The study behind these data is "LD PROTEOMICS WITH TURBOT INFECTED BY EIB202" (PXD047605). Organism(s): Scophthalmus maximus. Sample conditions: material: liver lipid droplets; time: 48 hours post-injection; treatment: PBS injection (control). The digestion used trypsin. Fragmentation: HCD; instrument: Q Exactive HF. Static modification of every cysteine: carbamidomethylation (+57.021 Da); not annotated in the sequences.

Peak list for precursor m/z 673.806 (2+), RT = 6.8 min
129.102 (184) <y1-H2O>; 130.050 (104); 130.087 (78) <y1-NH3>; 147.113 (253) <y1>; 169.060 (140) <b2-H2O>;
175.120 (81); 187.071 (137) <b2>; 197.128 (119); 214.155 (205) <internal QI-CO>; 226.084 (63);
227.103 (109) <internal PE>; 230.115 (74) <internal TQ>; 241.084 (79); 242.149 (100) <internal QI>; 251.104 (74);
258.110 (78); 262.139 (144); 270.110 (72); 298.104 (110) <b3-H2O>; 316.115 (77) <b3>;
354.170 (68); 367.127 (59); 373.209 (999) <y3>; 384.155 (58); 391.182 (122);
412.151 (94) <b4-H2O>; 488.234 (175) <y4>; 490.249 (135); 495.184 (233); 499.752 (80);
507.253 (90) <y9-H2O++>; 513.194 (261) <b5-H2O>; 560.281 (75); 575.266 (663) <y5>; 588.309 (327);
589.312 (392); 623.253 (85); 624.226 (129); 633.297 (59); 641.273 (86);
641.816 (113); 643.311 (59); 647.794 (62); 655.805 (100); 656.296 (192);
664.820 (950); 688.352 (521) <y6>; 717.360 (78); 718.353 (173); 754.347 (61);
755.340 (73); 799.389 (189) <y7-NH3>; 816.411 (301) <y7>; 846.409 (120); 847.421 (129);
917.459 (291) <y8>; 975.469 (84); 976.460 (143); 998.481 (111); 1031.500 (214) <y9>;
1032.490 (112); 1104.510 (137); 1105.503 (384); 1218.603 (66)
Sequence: EGENTQISDPEK, near certain, 99%
Bonds covered: 9 of 11 | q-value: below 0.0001 | Source protein: Mitochondrial nucleoid factor 1 (LOC118310083, A0A2U9BFM3) | Taxon: Scophthalmus maximus | Observed mass: 1345.597 Da | Order not fixed by the main ion series: E1-G2, P10-E11